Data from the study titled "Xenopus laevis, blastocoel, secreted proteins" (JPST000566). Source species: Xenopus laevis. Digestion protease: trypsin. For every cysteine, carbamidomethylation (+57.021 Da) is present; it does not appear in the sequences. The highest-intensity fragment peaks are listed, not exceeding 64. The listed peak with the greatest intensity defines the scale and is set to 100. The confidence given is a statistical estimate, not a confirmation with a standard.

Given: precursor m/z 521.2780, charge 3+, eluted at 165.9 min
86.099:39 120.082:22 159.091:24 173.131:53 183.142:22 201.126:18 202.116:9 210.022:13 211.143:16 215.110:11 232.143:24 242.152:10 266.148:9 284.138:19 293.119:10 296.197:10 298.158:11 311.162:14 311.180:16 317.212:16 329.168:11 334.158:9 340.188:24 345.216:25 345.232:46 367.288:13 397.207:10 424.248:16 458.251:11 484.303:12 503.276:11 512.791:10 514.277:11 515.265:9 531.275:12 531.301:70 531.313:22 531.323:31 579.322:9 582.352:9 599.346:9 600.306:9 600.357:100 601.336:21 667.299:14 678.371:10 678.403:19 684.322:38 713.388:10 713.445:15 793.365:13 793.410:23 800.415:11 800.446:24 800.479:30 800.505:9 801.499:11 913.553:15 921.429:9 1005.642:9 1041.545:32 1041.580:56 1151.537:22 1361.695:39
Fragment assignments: 232.143 y2 +GR | 345.232 y3 +I | 531.301 y4 +W | 266.148 y4++ | 678.371 y5 +F | 793.410 y6 +D | 397.207 y6++ | 921.429 y7 +Q | 1151.537 y9 +ET | 1361.695 y11 +PI | 201.126 b2 +SL | 215.110 y2-NH3 | 514.277 y4-NH3 | 173.131 a2 | 515.265 p-H2O+++ | 340.188 int PIE | 684.322 int PIETQD | 86.099 immonium L/I | 120.082 immonium F | 159.091 immonium W
Best candidate: SLPIETQDFWIGR [secure, 99%]
Calculated monoisotopic mass: 1560.7936 Da
Error: +11.8 ppm
Bonds covered: 8 of 12
Looks chimeric with: GALSIPWLGK/2 at m/z 521.31, with 242.152 b3 | 600.357 y5 | 713.445 y6 | 800.479 y7 | 913.553 y8